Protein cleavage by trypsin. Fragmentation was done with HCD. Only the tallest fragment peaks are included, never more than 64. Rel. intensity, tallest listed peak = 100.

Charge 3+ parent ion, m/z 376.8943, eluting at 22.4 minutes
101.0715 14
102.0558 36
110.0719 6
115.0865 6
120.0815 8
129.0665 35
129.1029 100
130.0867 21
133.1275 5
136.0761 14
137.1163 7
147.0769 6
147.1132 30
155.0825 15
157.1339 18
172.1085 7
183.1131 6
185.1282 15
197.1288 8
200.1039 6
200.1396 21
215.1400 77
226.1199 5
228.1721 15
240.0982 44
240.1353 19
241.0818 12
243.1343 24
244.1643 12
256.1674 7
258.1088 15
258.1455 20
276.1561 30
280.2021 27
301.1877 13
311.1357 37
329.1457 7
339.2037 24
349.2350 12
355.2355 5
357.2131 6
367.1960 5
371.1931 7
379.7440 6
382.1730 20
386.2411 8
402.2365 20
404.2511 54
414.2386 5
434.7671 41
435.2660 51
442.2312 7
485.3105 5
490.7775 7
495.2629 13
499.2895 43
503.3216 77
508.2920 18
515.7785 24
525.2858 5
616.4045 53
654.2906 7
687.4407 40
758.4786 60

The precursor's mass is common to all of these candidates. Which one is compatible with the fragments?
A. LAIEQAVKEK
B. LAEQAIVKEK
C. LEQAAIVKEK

It's C: LEQAAIVKEK.

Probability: 0.99
Fragment matches: 147.1132 y1 | 276.1561 y2 | 404.2511 y3 | 503.3216 y4 | 616.4045 y5 | 687.4407 y6 | 758.4786 y7 | 379.7440 y7^2 | 508.2920 y9^2 | 243.1343 b2 | 371.1931 b3 | 442.2312 b4 | 129.1029 y1-H2O | 130.0867 y1-NH3 | 258.1455 y2-H2O | 386.2411 y3-H2O | 485.3105 y4-H2O | 434.7671 y8-H2O^2 | 499.2895 y9-H2O^2 | 215.1400 a2 | 414.2386 a4 | 157.1339 internal-AI-CO | 172.1085 internal-QA-CO | 185.1282 internal-AI | 200.1039 internal-QA | 228.1721 internal-VK | 240.0982 internal-EQ-H2O | 256.1674 internal-AAI | 258.1088 internal-EQ | 311.1357 internal-EQA-H2O | 329.1457 internal-EQA | 339.2037 internal-VKE-H2O | 355.2355 internal-AAIV | 357.2131 internal-VKE | 101.0715 immonium Q | 102.0558 immonium E